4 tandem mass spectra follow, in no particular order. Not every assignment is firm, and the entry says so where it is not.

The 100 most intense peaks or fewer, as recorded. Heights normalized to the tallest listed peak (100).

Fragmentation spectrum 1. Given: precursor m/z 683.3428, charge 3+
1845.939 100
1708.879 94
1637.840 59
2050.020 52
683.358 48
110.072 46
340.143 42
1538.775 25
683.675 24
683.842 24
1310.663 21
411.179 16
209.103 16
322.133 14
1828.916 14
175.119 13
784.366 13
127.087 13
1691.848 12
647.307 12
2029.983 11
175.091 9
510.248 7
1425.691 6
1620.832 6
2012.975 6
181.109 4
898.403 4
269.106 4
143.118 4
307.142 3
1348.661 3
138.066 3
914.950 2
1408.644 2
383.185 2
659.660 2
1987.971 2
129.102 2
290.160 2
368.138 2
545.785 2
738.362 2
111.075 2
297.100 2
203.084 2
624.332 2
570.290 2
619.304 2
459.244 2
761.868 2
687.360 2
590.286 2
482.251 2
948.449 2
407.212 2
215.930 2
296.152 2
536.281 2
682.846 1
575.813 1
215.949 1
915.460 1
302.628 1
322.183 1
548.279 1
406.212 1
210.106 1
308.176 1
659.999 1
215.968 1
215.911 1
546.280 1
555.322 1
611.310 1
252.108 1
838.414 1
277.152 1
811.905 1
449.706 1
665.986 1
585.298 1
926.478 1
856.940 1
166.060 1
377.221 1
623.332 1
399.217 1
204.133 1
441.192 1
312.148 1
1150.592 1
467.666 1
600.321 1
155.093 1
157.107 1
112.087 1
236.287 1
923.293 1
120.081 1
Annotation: y1 +R at 175.119, y3 +HF at 459.244, y4 +M at 590.286, y5 +G at 647.307, y6 +H at 784.366, y7 +N at 898.403, y7++ at 449.706, y10 +RQK at 1310.663, y11 +D at 1425.691, y12 +I at 1538.775, y13 +V at 1637.840, y14 +A at 1708.879, y15 +H at 1845.939, y16+++ +M at 659.660, b2 +AM at 203.084, b3 +H at 340.143, b4 +A at 411.179, b5 +V at 510.248, b6 +I at 623.332, b7 +D at 738.362, b10++ +RQK at 575.813, y1-H2O at 157.107, y7-NH3++ at 441.192, y14-NH3 at 1691.848, y15-NH3 at 1828.916, b3-H2O at 322.133, a2 at 175.091, a3 at 312.148, a4 at 383.185, a5 at 482.251, int(HA-CO) at 181.109, int(HA) at 209.103, int(NH) at 252.108, int(MH) at 269.106, H immonium at 110.072, R-NH3 immonium at 112.087, F immonium at 120.081, H immonium M+1 at 111.075, int(HA) M+1 at 210.106, y16+++ M+1 at 659.999
Shortlist:
#1 AMHAVIDRQKNHGMHFR 0.99

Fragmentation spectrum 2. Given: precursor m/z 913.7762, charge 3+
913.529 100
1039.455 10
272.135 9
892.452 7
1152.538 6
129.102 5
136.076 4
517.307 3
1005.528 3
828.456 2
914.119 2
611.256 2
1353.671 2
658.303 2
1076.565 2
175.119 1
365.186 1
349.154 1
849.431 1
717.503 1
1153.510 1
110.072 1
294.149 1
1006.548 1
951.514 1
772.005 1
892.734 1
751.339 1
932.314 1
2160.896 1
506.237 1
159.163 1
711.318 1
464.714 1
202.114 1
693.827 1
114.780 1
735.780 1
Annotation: y2 +M(+15.99)K at 294.149, y3 +A at 365.186, y8 at 892.452, y9 +I at 1005.528, y10 +A at 1076.565, y12 +NY at 1353.671, b2 +RD at 272.135, b5 +HSD at 611.256, b9 at 1039.455, b10 +L at 1152.538, b11++ +Y at 658.303, b12++ +A at 693.827, y1-H2O at 129.102, y8-CH4SO at 828.456, int(YAN) at 349.154, H immonium at 110.072, Y immonium at 136.076
Shortlist:
#1 RDHSDVSNQLYANYAIGKDVQAM(+15.99)K 0.90

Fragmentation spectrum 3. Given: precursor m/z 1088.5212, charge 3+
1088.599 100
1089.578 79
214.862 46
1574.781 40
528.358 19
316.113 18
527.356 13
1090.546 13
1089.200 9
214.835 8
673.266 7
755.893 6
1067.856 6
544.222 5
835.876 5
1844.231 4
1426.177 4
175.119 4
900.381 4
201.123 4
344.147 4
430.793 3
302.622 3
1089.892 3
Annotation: y1 +R at 175.119, y14 at 1574.781, b3 +ADE at 316.113, b5 +VE at 544.222, b6 +E at 673.266, b9 +LGG at 900.381
Shortlist:
#1 ADEVEELGGKLASQM(+15.99)DPSGRDDISILAM(+15.99)QR 0.60
#2 something else 0.40

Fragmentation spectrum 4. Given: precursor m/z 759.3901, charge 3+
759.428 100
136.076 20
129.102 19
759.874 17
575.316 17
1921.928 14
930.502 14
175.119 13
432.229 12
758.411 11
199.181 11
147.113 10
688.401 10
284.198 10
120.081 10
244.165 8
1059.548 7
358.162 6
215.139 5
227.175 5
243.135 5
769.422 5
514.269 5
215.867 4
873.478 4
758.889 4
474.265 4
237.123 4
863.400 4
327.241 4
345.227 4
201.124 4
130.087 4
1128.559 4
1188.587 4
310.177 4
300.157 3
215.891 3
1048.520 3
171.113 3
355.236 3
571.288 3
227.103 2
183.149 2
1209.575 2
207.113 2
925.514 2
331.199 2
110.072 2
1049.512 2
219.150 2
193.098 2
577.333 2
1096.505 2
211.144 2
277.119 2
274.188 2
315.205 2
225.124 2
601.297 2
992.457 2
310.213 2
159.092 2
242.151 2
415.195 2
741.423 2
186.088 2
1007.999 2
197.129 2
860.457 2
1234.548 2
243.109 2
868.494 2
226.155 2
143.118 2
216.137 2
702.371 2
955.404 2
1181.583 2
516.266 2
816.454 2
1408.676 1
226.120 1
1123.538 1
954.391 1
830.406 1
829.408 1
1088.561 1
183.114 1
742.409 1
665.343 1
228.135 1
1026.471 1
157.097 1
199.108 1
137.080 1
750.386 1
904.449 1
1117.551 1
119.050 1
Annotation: y1 +R at 175.119, y2 +V at 274.188, y3 +A at 345.227, y4 +E at 474.265, y5 +T at 575.316, y6 +L at 688.401, y7 +Q at 816.454, y8 +G at 873.478, y9 +G at 930.502, y10 +E at 1059.548, y11 +E at 1188.587, y13 +GY at 1408.676, y18 at 1921.928, b2 +LI at 227.175, b3 +G at 284.198, b4 +A at 355.236, b8 at 769.422, b9 +V at 868.494, b10 +G at 925.514, b11 +Y at 1088.561, a2 at 199.181, a4 at 327.241, int(VG-CO) at 129.102, int(IG-CO) at 143.118, int(VG) at 157.097, int(IG) at 171.113, int(GQ) at 186.088, int(LT-H2O) at 197.129, int(LT) at 215.139, int(GAP) at 226.120, int(QL) at 242.151, int(GGQ) at 243.109, int(EAV) at 300.157, int(PPGY) at 415.195, int(PPGYV) at 514.269, int(PPGYVG) at 571.288, Y immonium at 136.076, Y immonium M+1 at 137.080
Shortlist:
#1 LIGAPPGYVGYEEGGQLTEAVR 0.99

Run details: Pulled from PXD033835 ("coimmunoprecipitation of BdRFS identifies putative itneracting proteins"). Organism: Brachypodium distachyon. Enzymatic digestion was performed using trypsin. Instrument = Q Exactive HF. The peak lists were processed by MaxQuant, which moves fragments of known charge to their 1+ m/z.